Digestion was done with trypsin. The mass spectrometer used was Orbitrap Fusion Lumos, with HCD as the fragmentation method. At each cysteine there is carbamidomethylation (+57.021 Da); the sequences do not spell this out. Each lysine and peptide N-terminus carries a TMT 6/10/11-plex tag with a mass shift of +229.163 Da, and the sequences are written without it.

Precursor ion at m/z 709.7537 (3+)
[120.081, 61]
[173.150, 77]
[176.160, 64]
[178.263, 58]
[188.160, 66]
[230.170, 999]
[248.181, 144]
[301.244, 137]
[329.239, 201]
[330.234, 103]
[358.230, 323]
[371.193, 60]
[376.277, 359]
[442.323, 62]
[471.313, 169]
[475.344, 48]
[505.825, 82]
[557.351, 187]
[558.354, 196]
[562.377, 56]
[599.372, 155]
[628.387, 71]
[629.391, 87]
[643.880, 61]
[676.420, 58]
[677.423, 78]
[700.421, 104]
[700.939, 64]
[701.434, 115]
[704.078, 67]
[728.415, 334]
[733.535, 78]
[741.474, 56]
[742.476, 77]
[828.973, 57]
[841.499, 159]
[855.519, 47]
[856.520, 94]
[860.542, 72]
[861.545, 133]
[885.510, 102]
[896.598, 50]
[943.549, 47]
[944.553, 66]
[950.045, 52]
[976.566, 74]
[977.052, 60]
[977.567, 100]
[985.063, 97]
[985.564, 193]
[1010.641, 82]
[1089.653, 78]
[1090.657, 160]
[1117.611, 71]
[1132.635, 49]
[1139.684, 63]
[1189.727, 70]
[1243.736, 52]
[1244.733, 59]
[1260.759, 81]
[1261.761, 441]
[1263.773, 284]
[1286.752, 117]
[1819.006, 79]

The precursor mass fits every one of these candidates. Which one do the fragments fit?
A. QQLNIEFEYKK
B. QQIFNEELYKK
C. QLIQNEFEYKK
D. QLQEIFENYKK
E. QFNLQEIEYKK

The answer is QLQEIFENYKK, option D.

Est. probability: 99%
Peak identities:
  376.277 y1
  733.535 y2
  896.598 y3
  1010.641 y4
  505.825 y4(2+)
  1139.684 y5
  1286.752 y6
  643.880 y6(2+)
  700.421 y7(2+)
  828.973 y9(2+)
  885.510 y10(2+)
  358.230 b1
  471.313 b2
  599.372 b3
  728.415 b4
  841.499 b5
  1117.611 b7
  330.234 a1
  704.078 p-17(3+)
  371.193 internal LQE
  120.081 imm. F
  230.170 intact tag
Likely interfering peptide: VLDALNSVK, 2+, precursor 708.95. Ions: b2 442.323, y2 475.344, b3 557.351, y3 562.377, b4 628.387, y4 676.420, b5 741.474, b6 855.519, y6 860.542